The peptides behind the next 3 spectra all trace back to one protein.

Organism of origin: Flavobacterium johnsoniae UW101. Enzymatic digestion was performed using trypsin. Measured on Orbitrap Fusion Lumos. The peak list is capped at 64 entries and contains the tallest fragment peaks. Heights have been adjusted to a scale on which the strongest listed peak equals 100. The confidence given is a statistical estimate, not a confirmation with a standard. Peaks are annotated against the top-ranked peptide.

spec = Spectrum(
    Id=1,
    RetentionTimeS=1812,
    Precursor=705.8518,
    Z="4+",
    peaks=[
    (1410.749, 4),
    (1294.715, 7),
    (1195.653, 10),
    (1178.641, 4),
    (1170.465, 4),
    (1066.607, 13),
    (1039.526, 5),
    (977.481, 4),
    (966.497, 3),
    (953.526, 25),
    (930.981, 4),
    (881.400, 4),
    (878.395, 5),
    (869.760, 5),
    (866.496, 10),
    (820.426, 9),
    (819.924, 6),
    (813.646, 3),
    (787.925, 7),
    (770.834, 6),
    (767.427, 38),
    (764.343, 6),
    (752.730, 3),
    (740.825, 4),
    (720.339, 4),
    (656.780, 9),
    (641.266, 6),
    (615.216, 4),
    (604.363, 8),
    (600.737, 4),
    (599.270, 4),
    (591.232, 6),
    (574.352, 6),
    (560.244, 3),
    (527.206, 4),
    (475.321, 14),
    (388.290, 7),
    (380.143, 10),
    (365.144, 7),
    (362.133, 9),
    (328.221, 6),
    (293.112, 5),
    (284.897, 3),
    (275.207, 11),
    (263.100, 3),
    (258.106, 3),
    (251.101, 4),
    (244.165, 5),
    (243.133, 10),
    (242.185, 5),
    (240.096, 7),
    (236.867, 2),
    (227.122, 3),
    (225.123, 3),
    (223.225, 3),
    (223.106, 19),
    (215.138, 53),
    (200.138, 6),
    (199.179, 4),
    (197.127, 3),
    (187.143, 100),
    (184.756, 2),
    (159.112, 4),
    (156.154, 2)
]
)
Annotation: 275.207 y2 +KK, 388.290 y3 +L, 475.321 y4 +S, 159.112 y4^3+, 604.363 y5 +E, 767.427 y6 +Y, 866.496 y7 +V, 953.526 y8 +S, 1066.607 y9 +L, 1195.653 y10 +E, 1294.715 y11 +V, 930.981 y16^2+, 215.138 b2 +TL, 328.221 b3 +I, 197.127 b2-18, 187.143 a2, 225.123 internal IE-18, 240.096 internal EQ-18, 242.185 internal LK, 243.133 internal IE, 258.106 internal EQ, 293.112 internal YE, 362.133 internal YES-18, 380.143 internal YES
Rank 1: TLIEQC[Carbamidomethyl]NTKDHADVELSVYESLKK
Posterior probability: 99%

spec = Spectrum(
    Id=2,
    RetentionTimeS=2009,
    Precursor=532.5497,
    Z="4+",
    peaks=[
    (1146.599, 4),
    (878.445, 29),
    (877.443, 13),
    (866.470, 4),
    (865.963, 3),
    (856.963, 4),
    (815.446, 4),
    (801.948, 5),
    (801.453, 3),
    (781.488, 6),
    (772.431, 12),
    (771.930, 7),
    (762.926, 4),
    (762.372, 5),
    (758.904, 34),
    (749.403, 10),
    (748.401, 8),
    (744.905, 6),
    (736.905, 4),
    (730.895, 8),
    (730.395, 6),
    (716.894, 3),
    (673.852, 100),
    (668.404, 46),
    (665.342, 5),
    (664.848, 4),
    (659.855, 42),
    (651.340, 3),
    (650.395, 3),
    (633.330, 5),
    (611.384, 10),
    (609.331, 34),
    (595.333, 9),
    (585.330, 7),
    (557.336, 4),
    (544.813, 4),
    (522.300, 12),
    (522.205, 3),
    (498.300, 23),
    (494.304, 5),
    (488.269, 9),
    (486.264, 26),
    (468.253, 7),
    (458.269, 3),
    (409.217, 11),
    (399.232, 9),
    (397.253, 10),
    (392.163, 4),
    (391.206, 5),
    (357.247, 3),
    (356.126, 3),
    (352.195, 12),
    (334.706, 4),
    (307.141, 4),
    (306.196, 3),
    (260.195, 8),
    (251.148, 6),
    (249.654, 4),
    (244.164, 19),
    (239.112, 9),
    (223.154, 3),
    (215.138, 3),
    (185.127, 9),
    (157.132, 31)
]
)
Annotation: 260.195 y2 +IK, 397.253 y3 +H, 498.300 y4 +T, 249.654 y4^2+, 611.384 y5 +L, 306.196 y5^2+, 668.404 y6 +G, 334.706 y6^2+, 781.488 y7 +L, 771.930 y13^2+, 399.232 b3 +RLE, 486.264 b4 +S, 585.330 b5 +V, 488.269 b8^2+ +SFR, 544.813 b9^2+ +L, 609.331 b10^2+ +E, 673.852 b11^2+ +E, 730.395 b12^2+ +L, 758.904 b13^2+ +G, 815.446 b14^2+ +L, 865.963 b15^2+ +T, 650.395 y6-18, 762.926 y13-18^2+, 468.253 b4-18, 664.848 b11-18^2+, 665.342 b11-17^2+, 856.963 b15-18^2+, 458.269 a4, 557.336 a5, 215.138 internal LT, 223.154 internal HI-28, 239.112 internal TH, 251.148 internal HI, 352.195 internal LTH, 391.206 internal SFR, 409.217 internal GLTH, 730.895 b12^2+ 13C, 772.431 y13^2+ 13C, 866.470 b15^2+ 13C
Rank 1: RLESVSFRLEELGLTHIK
Posterior probability: 99%

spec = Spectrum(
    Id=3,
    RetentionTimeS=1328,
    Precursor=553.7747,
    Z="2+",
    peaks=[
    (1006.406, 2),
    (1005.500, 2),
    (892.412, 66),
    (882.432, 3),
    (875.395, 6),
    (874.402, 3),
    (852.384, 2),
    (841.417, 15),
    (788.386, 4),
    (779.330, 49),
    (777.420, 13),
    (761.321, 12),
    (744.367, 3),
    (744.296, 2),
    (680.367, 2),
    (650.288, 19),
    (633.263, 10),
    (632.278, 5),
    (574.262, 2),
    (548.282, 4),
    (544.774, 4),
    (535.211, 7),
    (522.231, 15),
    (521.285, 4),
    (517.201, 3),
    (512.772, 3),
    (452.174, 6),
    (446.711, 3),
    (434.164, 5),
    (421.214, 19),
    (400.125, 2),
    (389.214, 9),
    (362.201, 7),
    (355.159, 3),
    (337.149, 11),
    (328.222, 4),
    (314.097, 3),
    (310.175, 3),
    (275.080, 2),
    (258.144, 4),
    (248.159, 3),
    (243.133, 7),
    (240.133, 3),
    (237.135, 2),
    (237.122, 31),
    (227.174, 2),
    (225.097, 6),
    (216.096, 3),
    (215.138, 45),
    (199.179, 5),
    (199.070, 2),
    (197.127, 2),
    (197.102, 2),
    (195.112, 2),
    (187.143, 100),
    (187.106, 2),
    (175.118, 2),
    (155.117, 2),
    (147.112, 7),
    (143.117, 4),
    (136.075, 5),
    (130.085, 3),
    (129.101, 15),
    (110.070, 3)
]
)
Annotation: 147.112 y1 +K, 248.159 y2 +T, 362.201 y3 +N, 522.231 y4 +C[Carbamidomethyl], 650.288 y5 +Q, 779.330 y6 +E, 892.412 y7 +I, 446.711 y7^2+, 1005.500 y8 +L, 215.138 b2 +TL, 328.222 b3 +I, 129.101 y1-18, 130.085 y1-17, 632.278 y5-18, 633.263 y5-17, 761.321 y6-18, 874.402 y7-18, 875.395 y7-17, 197.127 b2-18, 187.143 a2, 544.774 precursor-18^2+, 199.179 internal LI-28, 216.096 internal NT, 227.174 internal LI, 243.133 internal IE, 275.080 internal C[Carbamidomethyl]N
Rank 1: TLIEQC[Carbamidomethyl]NTK
Posterior probability: 99%

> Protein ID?
Beta-N-acetylglucosaminidase-like protein Glycoside hydrolase family 20 (Fjoh_4556, A5FB64).

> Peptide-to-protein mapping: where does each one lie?
RLESVSFRLEELGLTHIK (506-523), TLIEQCNTK (663-671), TLIEQCNTKDHADVELSVYESLKK (663-686).

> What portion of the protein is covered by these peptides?
The protein has 688 residues and they cover 42 of them (6%).